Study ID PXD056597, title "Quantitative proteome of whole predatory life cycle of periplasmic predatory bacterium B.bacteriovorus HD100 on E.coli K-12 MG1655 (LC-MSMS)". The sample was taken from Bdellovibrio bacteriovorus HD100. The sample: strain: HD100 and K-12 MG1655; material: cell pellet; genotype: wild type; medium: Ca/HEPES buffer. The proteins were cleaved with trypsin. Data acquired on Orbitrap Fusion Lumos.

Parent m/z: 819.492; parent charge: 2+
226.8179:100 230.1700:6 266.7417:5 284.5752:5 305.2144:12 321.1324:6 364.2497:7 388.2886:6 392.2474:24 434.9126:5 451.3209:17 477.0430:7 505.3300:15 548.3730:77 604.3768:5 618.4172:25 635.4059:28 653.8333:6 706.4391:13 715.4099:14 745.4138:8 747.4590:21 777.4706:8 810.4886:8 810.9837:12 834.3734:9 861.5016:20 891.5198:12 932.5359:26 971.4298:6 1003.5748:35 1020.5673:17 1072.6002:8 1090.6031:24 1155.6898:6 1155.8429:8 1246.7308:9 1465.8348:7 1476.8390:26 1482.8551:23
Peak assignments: 305.2144 = whole tag | 364.2497 = a1 | 392.2474 = b1 | 451.3209 = y1 | 505.3300 = b2 | 548.3730 = y2 | 618.4172 = b3 | 635.4059 = y3 | 706.4391 = y4 | 747.4590 = b4 | 777.4706 = y5 | 810.4886 = parent-H2O 2+ | 810.9837 = parent-NH3 2+ | 861.5016 = b5 | 891.5198 = y6 | 932.5359 = b6 | 1003.5748 = b7 | 1020.5673 = y7 | 1072.6002 = b8-H2O | 1090.6031 = b8 | 1246.7308 = y9
Top candidate: [+304.2071]-SLLENAASPK[+304.2071], confident
Molecular formula: C60[13C]14H126N14[15N]4O22
Matched intensity: 62%
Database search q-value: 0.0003
From protein: Biopolymer transporter ExbD (Bd0418, Q6MQP2)
Position in protein: 4-13
Species: Bdellovibrio bacteriovorus
Neutral mass: 1636.969 Da
Order not shown by the fragments: none